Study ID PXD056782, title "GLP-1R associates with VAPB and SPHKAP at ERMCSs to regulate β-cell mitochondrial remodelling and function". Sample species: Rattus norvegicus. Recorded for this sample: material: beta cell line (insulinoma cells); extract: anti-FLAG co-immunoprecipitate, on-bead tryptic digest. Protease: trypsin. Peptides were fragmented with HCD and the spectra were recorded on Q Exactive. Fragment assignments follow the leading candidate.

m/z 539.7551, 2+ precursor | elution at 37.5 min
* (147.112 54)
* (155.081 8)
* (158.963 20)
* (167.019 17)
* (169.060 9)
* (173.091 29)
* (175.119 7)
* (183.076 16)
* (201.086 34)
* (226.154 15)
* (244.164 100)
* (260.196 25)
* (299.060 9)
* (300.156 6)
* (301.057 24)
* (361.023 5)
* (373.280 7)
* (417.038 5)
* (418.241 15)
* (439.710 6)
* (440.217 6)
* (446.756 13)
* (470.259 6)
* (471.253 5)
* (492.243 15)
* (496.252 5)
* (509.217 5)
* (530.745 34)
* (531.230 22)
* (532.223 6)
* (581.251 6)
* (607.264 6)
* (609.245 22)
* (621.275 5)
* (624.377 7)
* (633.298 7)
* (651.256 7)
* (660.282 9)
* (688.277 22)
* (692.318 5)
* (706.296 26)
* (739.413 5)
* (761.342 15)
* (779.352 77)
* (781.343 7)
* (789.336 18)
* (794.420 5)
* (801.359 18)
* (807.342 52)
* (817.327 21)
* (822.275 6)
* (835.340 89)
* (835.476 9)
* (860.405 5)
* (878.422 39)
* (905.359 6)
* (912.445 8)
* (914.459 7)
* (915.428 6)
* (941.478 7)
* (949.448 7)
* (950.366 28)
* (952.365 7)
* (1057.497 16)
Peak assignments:
y(1)	147.112
a(2)	173.091
b(2)-H2O	183.076
b(2)	201.086
y(2)-H2O	226.154
y(2)	244.164
b(3)	300.156
y(8) 2+	439.710
b(5)-H2O	440.217
y(4)	470.259
prec-H2O 2+	530.745
a(6)	581.251
b(6)	609.245
y(5)	621.275
y(6)	692.318
b(7)	706.296
y(7)-H2O	761.342
y(7)	779.352
a(8)	807.342
b(8)-H2O	817.327
b(8)	835.340
y(8)-H2O	860.405
y(8)	878.422
y(9)	949.448
Putative IDs:
- EAVSAEPEPK plus a sodium ion in place of a proton (+21.982 Da), site not determined (90%)
Neutral mass: 1077.496 Da